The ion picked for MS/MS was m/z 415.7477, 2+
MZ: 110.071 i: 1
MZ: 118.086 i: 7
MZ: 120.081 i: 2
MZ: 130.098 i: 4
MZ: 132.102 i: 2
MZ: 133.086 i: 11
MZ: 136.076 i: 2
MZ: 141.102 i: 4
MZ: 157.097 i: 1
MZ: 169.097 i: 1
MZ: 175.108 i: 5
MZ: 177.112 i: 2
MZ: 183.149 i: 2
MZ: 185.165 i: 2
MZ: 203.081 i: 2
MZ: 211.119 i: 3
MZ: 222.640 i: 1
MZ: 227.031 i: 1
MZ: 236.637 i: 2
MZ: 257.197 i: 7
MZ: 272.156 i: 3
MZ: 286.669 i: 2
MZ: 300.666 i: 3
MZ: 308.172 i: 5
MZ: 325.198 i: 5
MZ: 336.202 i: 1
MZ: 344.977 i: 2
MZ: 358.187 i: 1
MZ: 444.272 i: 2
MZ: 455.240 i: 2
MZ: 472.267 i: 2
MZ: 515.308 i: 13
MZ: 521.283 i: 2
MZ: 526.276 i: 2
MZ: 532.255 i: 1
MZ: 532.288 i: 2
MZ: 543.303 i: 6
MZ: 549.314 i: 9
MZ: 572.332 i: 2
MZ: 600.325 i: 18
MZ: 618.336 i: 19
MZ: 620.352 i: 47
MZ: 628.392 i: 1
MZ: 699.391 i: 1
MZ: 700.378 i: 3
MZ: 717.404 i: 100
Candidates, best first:
* PARFAGVL - 85%
* anything else - 15%
Molecular formula: C39H63N11O9
Calculated mass: 829.4810 Da
Precursor mass error: -0.2 ppm
Matched intensity: 23%
Order not shown by the fragments: P1-A2
Assigned peaks: 132.102 -> y1; 169.097 -> b2; 325.198 -> b3; 472.267 -> b4; 236.637 -> b4++; 543.303 -> b5; 272.156 -> b5++; 600.325 -> b6; 300.666 -> b6++; 699.391 -> b7; 308.172 -> b3-NH3; 455.240 -> b4-NH3; 526.276 -> b5-NH3; 141.102 -> a2; 444.272 -> a4; 515.308 -> a5; 572.332 -> a6; 120.081 -> imm(F)

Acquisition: The sample material stems from Homo sapiens. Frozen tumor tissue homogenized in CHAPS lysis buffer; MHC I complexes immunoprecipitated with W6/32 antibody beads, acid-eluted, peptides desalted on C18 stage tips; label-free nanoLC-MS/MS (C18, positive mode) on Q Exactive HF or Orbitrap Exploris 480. Conditions of this sample: material: lung tumor tissue; clinical group: non-small cell lung carcinoma; extract: MHC class I immunoprecipitation (W6/32), eluted peptides. No protease was added before measurement.